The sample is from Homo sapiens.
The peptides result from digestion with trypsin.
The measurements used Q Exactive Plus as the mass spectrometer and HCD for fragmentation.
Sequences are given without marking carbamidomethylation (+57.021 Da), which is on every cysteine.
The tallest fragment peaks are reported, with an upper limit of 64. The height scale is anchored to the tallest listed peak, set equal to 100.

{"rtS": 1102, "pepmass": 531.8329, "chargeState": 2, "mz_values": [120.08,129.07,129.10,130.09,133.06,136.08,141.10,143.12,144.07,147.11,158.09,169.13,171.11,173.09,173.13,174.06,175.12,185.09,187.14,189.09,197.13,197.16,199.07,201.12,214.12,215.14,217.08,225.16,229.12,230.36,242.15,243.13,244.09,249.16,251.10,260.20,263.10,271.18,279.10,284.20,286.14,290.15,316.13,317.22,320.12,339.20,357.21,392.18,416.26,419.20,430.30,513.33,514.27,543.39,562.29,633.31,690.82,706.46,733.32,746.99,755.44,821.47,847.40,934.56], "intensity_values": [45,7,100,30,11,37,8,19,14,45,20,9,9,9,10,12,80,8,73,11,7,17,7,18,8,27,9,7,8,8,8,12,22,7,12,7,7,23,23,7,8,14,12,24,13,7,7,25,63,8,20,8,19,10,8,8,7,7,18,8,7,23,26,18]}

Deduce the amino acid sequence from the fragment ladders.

Precursor (2+) at m/z 531.8329: neutral mass 1061.651 Da.

The y-ion series, read from the C-terminus, with a start of 19.018 (water plus a proton):
y1 147.11: +128.09 = K
y2 260.20: +113.09 = L/I
y3 317.22: +57.02 = G
y4 430.30: +113.08 = L/I
y5 543.39: +113.09 = L/I
y7 821.47: +278.08 = a gap that could be D + Y, or M + M(+15.99)
y8 934.56: +113.09 = L/I
The gap from the last y ion to the whole peptide (MH+) is 128.10, which corresponds to K

From these steps alone: KL{278.08}LLGLK. L stands for leucine or isoleucine, which have the same mass.

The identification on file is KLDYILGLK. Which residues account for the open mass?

278.08: DY, 278.090 by calculation
Whole peptide: calculated 1061.648 Da, measured 1061.651.

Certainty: confident
Annotated peaks:
  129.10 y1-H2O
  130.09 y1-NH3
  136.08 imm. Y
  147.11 y1
  225.16 b2-NH3
  260.20 y2
  284.20 int ILG
  317.22 y3
  339.20 b3-H2O
  357.21 b3
  392.18 int LDY
  430.30 y4
  543.39 y5
  821.47 y7
  934.56 y8